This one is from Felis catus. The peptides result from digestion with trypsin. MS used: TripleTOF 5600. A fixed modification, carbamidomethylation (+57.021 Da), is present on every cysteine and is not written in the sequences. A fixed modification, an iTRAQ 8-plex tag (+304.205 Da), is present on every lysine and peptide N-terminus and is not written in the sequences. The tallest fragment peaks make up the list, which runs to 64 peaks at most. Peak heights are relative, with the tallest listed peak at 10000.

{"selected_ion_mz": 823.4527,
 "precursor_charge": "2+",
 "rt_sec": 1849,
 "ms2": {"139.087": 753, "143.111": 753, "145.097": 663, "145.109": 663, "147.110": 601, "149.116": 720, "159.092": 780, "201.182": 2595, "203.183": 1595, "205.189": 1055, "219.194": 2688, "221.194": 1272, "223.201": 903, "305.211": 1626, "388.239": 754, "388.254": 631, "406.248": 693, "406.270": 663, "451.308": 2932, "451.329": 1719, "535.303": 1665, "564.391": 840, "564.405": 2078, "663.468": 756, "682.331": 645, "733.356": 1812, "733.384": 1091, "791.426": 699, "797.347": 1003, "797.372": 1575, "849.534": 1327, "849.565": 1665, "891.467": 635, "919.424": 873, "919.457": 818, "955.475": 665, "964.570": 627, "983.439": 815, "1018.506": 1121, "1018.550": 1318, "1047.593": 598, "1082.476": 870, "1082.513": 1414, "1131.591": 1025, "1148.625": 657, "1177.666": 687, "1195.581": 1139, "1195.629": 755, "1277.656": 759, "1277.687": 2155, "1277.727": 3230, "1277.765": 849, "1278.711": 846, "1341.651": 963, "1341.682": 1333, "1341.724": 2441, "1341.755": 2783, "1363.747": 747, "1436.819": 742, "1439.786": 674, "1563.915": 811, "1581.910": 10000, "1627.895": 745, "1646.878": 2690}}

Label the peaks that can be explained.
y2 (564.41); y3 (663.47); y4 (849.57); y5 (964.57); b2 (535.30); b3 (682.33); b4 (797.37); b5 (983.44); b6 (1082.51); b7 (1195.58); b6-CH4SO (1018.51); b7-CH4SO (1131.59); imm(W) (159.09); cleaved tag (305.21)

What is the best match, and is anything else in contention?
TEM[Oxidation]DWVLK [very high]

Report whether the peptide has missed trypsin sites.
There are none.